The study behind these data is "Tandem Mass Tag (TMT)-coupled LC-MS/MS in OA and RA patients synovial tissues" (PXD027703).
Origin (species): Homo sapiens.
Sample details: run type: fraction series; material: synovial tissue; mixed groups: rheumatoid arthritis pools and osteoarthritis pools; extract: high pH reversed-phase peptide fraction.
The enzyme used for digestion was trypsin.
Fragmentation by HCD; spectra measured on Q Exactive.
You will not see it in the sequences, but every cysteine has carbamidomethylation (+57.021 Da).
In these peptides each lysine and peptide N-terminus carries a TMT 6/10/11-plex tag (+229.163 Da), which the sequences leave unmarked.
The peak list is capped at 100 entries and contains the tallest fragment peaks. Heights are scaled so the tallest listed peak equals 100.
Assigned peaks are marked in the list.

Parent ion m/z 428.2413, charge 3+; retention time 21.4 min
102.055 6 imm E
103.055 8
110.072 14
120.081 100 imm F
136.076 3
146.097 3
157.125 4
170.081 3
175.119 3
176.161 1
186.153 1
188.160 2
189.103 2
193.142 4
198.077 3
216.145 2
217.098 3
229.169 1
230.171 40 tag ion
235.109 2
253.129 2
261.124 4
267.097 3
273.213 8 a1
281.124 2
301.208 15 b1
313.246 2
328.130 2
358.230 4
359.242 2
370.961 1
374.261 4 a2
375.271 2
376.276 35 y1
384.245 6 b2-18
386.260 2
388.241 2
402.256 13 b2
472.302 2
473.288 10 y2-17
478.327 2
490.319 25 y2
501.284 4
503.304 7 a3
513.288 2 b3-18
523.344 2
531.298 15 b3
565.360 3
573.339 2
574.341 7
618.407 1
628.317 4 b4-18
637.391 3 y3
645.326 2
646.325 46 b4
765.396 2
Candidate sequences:
1. ATEDFNK - confident, 99%
Mods: only the fixed ones | Formula: C51[13C]8H93N11[15N]2O18 | Intensity explained: 75% | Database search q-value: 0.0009 | From protein: Fibrillin-1 (FBN1, P35555) | Species: Homo sapiens | Order taken from the database: none